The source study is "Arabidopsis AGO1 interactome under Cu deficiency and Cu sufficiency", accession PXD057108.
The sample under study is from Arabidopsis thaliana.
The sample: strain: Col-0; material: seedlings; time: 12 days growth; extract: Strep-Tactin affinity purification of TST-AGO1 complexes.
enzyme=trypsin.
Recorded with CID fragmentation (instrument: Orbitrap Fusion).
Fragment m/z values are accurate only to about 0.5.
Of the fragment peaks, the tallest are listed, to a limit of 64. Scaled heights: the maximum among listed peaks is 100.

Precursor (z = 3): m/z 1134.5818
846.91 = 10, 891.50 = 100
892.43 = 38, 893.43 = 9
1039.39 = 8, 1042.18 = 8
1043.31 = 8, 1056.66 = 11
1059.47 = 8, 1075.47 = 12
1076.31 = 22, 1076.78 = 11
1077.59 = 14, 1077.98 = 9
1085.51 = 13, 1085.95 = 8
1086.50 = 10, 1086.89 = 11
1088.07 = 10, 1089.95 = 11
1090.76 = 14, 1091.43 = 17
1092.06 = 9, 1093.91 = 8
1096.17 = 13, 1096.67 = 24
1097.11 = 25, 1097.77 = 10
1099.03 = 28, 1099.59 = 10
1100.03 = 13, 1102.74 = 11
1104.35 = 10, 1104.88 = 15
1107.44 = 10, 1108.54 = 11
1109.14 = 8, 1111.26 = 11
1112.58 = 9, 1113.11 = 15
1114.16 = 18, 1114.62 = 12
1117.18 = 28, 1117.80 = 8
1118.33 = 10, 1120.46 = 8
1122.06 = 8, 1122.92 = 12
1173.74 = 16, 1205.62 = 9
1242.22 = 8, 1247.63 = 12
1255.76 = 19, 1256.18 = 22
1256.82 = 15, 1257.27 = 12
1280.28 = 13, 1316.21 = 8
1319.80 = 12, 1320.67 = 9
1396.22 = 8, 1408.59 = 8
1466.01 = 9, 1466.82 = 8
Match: KLTENGQAVDLNVVLDKLMN[+0.9840]EGGAPPGGFFGGR
Confidence: 55%
Could also be: KLTENGQAVDLN[+0.9840]VVLDKLMNEGGAPPGGFFGGR 25%; none of these 20%
The fragments leave the site open.
Precursor neutral mass: 3400.724 Da
Peaks accounted for (top candidate):
- 891.50: y9
- 892.43: y9 M+1
- 1117.18: y22^2
- 1099.03: b20^2
- 1256.18: b24^2
- 1173.74: y23^2
- 1056.66: b10
- 1205.62: y13
- 1466.01: y29^2
- 1039.39: b10-NH3
- 1316.21: y26^2
- 1085.95: y32-H2O^3